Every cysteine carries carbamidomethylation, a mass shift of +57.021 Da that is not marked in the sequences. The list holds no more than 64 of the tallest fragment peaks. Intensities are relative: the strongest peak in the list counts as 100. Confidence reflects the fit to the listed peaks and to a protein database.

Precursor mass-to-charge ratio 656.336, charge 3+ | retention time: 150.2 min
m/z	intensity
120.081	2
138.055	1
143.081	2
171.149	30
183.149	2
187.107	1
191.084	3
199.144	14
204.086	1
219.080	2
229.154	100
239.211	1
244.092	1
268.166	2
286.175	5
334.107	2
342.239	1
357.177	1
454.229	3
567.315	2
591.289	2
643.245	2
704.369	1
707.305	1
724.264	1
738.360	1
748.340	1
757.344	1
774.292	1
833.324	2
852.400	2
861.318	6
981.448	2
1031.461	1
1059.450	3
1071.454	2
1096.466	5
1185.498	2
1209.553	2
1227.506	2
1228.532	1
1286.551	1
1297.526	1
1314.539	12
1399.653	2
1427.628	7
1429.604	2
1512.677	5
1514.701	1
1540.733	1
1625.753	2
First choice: VVSMDENFHPLNELIPL (prob. 90%)
Theoretical neutral mass: 1965.9870 Da
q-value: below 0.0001
Precursor neutral mass: 1965.986 Da
Stretches of unproven order: M4-H9, P10-E13, P16-L17
Assigned peaks:
120.081	2	imm(F)
138.055	1	n/a
143.081	2	n/a
171.149	30	a2
183.149	2	n/a
187.107	1	VS internal
191.084	3	SM-CO internal
199.144	14	b2
204.086	1	n/a
219.080	2	SM internal
229.154	100	y2
239.211	1	n/a
244.092	1	EN internal
268.166	2	b3-H2O
286.175	5	b3
334.107	2	SMD internal
342.239	1	y3
357.177	1	LNE internal
454.229	3	PLNE internal
567.315	2	PLNEL internal
591.289	2	n/a
643.245	2	n/a
704.369	1	n/a
707.305	1	n/a
724.264	1	n/a
738.360	1	n/a
748.340	1	n/a
757.344	1	n/a
774.292	1	n/a
833.324	2	n/a
852.400	2	n/a
861.318	6	n/a
981.448	2	n/a
1031.461	1	a9
1059.450	3	b9
1071.454	2	n/a
1096.466	5	n/a
1185.498	2	n/a
1209.553	2	n/a
1227.506	2	n/a
1228.532	1	n/a
1286.551	1	n/a
1297.526	1	n/a
1314.539	12	n/a
1399.653	2	n/a
1427.628	7	n/a
1429.604	2	n/a
1512.677	5	b13
1514.701	1	n/a
1540.733	1	n/a
1625.753	2	b14

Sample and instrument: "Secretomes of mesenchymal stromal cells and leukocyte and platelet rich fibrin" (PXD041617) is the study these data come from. Material from Homo sapiens was analysed. Recorded for this sample: material: L-PRF conditioned medium; extract: conditioned medium, 3 kDa ultrafiltration. Enzymatic digestion was performed using trypsin. Recorded with HCD fragmentation (instrument: LTQ Orbitrap Elite).